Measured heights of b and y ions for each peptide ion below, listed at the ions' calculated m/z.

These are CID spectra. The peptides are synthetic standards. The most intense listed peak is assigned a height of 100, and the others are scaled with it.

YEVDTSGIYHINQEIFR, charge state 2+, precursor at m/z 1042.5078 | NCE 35
293.1132 2 b(2)
322.1874 3 y(2)
392.1816 3 b(3)
435.2714 5 y(3)
507.2086 3 b(4)
528.7829 3 y(8)++
564.3140 7 y(4)
583.2617 1 b(10)++
608.2562 4 b(5)
610.3146 5 y(9)++
666.8566 2 y(10)++
692.3726 8 y(5)
695.2883 9 b(6)
696.8251 2 b(12)++
738.8834 9 y(12)++
752.3098 3 b(7)
789.4072 63 y(13)++
806.4155 60 y(6)
825.3757 1 b(14)++
846.9207 35 y(14)++
865.3938 9 b(8)
881.9178 2 b(15)++
896.4548 49 y(15)++
919.4996 55 y(7)
955.4520 2 b(16)++
960.9761 3 y(16)++
1028.4572 7 b(9)
1056.5585 74 y(8)
1165.5160 27 b(10)
1219.6218 100 y(9)
1278.6001 29 b(11)
1332.7059 11 y(10)
1389.7274 27 y(11)
1392.6431 8 b(12)
1476.7594 22 y(12)
1520.7015 4 b(13)
1577.8070 8 y(13)
1649.7441 6 b(14)
1692.8340 5 y(14)
1762.8282 7 b(15)
1791.9025 1 y(15)
1909.8967 10 b(16)

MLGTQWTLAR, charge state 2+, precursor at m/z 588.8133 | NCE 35
175.1190 2 y(1)
245.1318 18 b(2)
246.1561 8 y(2)
302.1533 5 b(3)
359.2401 12 y(3)
387.7165 1 y(6)++
403.2010 6 b(4)
438.2403 2 y(7)++
460.2878 22 y(4)
466.7511 8 y(8)++
523.2931 17 y(9)++
531.2595 10 b(5)
646.3671 40 y(5)
717.3389 6 b(6)
774.4257 26 y(6)
818.3865 4 b(7)
875.4734 11 y(7)
931.4706 4 b(8)
932.4948 100 y(8)
1002.5077 4 b(9)
1045.5789 6 y(9)

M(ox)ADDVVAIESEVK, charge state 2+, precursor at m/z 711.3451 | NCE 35
219.0798 4 b(2)
246.1812 3 y(2)
334.1067 8 b(3)
375.2238 2 y(3)
449.1337 16 b(4)
462.2558 21 y(4)
548.2021 37 b(5)
591.2985 61 y(5)
602.3088 3 y(11)++
647.2705 33 b(6)
704.3825 26 y(6)
718.3076 3 b(7)
775.4196 88 y(7)
831.3917 29 b(8)
874.4880 100 y(8)
960.4343 14 b(9)
973.5565 18 y(9)
1047.4663 3 b(10)
1088.5834 20 y(10)
1176.5089 3 b(11)
1203.6104 21 y(11)
1274.6475 2 y(12)
1275.5773 9 b(12)

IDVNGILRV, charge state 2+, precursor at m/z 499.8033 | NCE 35
229.1183 9 b(2)
274.1874 8 y(2)
328.1867 5 b(3)
385.7478 13 y(7)++
387.2714 20 y(3)
441.2638 56 b(8)++
442.2296 23 b(4)
443.2613 100 y(8)++
557.3770 16 y(5)
612.3351 5 b(6)
671.4199 19 y(6)
725.4192 3 b(7)
770.4883 24 y(7)
881.5203 5 b(8)
885.5153 4 y(8)

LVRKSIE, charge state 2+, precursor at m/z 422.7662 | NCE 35
148.0604 25 y(1)
213.1598 9 b(2)
261.1445 12 y(2)
292.6976 5 b(5)++
316.6899 3 y(5)++
348.1765 2 y(3)
349.2396 100 b(6)++
366.2242 10 y(6)++
369.2609 10 b(3)
476.2715 7 y(4)
497.3558 33 b(4)
584.3879 27 b(5)
632.3726 25 y(5)
697.4719 48 b(6)
731.4410 4 y(6)

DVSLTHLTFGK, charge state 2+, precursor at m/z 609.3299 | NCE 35
204.1343 5 y(2)
215.1026 8 b(2)
302.1347 12 b(3)
351.2027 14 y(3)
402.2242 8 y(7)++
415.2187 3 b(4)
434.2322 3 b(8)++
452.2504 21 y(4)
458.7662 12 y(8)++
502.2822 100 y(9)++
516.2664 8 b(5)
536.2771 7 b(10)++
551.8164 31 y(10)++
565.3344 18 y(5)
653.3253 6 b(6)
702.3933 35 y(6)
766.4094 13 b(7)
803.4410 51 y(7)
867.4570 7 b(8)
916.5251 10 y(8)
1003.5571 33 y(9)
1014.5255 3 b(9)
1071.5470 6 b(10)

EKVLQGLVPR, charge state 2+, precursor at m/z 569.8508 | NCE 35
175.1190 7 y(1)
258.1448 15 b(2)
272.1717 63 y(2)
335.2057 1 y(6)++
357.2133 55 b(3)
371.2401 45 y(3)
441.2820 2 y(8)++
470.2973 18 b(4)
484.3242 9 y(4)
505.3295 17 y(9)++
541.3456 100 y(5)
598.3559 11 b(5)
655.3774 2 b(6)
669.4042 67 y(6)
768.4614 11 b(7)
782.4883 90 y(7)
867.5298 28 b(8)
881.5567 82 y(8)
964.5826 2 b(9)

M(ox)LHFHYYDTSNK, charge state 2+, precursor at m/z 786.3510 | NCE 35
261.1557 10 y(2)
348.1878 8 y(3)
364.1665 3 y(6)++
398.1856 17 b(3)
423.1918 2 b(6)++
445.6982 2 y(7)++
449.2354 70 y(4)
504.7234 5 b(7)++
514.2276 2 y(8)++
545.2541 14 b(4)
562.2369 12 b(8)++
564.2624 19 y(5)
587.7618 5 y(9)++
612.7607 12 b(9)++
656.2913 93 y(10)++
682.3130 22 b(5)
712.8333 9 y(11)++
713.2982 27 b(11)++
727.3257 28 y(6)
845.3763 18 b(6)
890.3890 37 y(7)
1008.4396 21 b(7)
1027.4480 68 y(8)
1123.4666 100 b(8)
1174.5164 56 y(9)
1224.5143 6 b(9)
1311.5463 18 b(10)
1424.6593 3 y(11)
1425.5892 9 b(11)

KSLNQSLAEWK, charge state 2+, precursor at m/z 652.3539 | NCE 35
216.1343 3 b(2)
333.1921 57 y(2)
421.7402 3 b(8)++
431.2269 2 y(7)++
443.2613 3 b(4)
462.2347 9 y(3)
486.2614 2 b(9)++
488.2484 5 y(8)++
533.2719 66 y(4)
544.7904 5 y(9)++
571.3198 9 b(5)
579.3011 5 b(10)++
588.3064 16 y(10)++
646.3559 12 y(5)
733.3879 19 y(6)
771.4359 9 b(7)
842.4730 12 b(8)
861.4465 14 y(7)
971.5156 100 b(9)
975.4894 17 y(8)
1088.5735 17 y(9)
1157.5950 48 b(10)
1175.6055 48 y(10)

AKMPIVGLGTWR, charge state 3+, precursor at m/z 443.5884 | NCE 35
200.1394 3 b(2)
260.1373 2 y(4)++
316.6794 4 y(5)++
320.6962 13 b(6)++
331.1798 1 b(3)
345.1901 10 y(6)++
349.2069 7 b(7)++
361.1983 4 y(2)
394.7243 8 y(7)++
405.7489 100 b(8)++
434.2597 16 b(9)++
462.2459 7 y(3)
484.7835 4 b(10)++
499.7927 2 y(9)++
519.2674 56 y(4)
541.3167 11 b(5)
565.3130 10 y(10)++
577.8232 2 b(11)++
632.3515 3 y(5)
640.3851 18 b(6)
689.3729 9 y(6)
697.4066 9 b(7)
810.4906 1 b(8)

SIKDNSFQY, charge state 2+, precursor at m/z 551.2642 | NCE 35
182.0812 31 y(1)
201.1234 11 b(2)
310.1397 20 y(2)
329.2183 3 b(3)
396.6980 4 b(7)++
444.2453 6 b(4)
451.2061 38 y(7)++
457.2082 6 y(3)
460.7273 100 b(8)++
507.7482 1 y(8)++
544.2402 2 y(4)
558.2882 5 b(5)
645.3203 9 b(6)
658.2831 2 y(5)
773.3101 8 y(6)
792.3887 36 b(7)
901.4050 39 y(7)
920.4472 66 b(8)

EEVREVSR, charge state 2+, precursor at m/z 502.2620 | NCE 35
175.1190 8 y(1)
245.6346 3 y(4)++
259.0925 2 b(2)
262.1510 4 y(2)
358.1609 3 b(3)
361.2194 10 y(3)
373.2194 100 y(6)++
415.2061 2 b(7)++
437.7407 26 y(7)++
490.2620 32 y(4)
643.3046 6 b(5)
646.3631 1 y(5)
742.3730 3 b(6)
829.4050 6 b(7)